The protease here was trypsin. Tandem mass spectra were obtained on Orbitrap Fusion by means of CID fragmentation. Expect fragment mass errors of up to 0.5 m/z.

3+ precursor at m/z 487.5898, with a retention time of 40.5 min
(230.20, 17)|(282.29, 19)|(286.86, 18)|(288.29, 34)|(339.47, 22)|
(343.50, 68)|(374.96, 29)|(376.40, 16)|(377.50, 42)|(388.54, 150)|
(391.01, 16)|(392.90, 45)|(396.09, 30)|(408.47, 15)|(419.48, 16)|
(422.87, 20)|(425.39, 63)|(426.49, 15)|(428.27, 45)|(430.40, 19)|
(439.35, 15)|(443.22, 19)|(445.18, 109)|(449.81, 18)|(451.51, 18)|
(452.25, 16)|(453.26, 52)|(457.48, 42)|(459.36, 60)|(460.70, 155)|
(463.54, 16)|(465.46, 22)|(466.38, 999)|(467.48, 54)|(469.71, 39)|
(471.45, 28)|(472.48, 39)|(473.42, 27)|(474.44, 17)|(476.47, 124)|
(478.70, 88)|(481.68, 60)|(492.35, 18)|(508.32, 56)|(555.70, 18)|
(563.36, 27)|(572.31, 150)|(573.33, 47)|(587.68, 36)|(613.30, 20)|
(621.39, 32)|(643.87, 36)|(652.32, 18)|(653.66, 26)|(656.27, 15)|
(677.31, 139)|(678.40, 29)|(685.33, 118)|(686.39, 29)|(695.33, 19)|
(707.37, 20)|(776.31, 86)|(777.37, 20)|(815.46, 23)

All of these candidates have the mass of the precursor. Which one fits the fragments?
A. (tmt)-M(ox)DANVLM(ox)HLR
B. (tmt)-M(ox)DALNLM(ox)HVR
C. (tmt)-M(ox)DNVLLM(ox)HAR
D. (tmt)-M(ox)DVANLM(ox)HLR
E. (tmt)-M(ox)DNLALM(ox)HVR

A = (tmt)-M(ox)DANVLM(ox)HLR.

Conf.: firm, 99%
Peak labels: {"288.29": "y2", "425.39": "y3", "572.31": "y4", "685.33": "y5", "392.90": "y6++", "563.36": "b3", "677.31": "b4", "776.31": "b5", "388.54": "b5++", "445.18": "b6++", "643.87": "b9++", "426.49": "y3 13C", "573.33": "y4 13C", "678.40": "b4 13C", "686.39": "y5 13C", "777.37": "b5 13C"}